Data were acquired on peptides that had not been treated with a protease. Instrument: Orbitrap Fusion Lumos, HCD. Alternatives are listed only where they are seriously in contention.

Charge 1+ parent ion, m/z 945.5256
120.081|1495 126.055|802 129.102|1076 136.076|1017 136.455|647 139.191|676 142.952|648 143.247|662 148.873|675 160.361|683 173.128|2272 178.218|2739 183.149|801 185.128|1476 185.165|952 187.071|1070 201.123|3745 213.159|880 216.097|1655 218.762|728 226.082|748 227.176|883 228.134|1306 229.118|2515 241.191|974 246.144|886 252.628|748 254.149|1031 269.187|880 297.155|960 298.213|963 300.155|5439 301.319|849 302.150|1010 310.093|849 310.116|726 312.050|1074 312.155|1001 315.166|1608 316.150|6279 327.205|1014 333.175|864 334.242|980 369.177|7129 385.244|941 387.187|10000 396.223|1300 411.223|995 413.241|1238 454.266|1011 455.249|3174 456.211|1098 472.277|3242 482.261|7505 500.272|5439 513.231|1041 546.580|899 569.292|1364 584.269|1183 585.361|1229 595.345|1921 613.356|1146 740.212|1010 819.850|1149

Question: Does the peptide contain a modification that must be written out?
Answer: No reportable modification.

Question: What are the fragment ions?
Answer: b4 (387.187); b5-H2O (482.261); b4-H2O (369.177); b3 (316.150); LDA internal (300.155); b5 (500.272); b2 (201.123); a5 (472.277); LD internal (229.118); a2 (173.128); b6-H2O (595.345); SQ internal (216.097); y3-H2O (315.166); AL internal (185.128); y2-H2O (228.134); LDAL internal (413.241); a6 (585.361); b6 (613.356); DA internal (187.071); ALL internal (298.213); ALLS internal (385.244); y2 (246.144); LL internal (227.176); y3 (333.175)

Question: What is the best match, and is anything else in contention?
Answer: SLDALLSQV, probability 0.99

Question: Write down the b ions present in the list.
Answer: b2, b3, b4, b5 and b6.

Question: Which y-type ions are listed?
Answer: y2 and y3.

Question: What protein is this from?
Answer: Mediator of RNA polymerase II transcription subunit 8 (MED8, Q96G25), residues 11 to 19.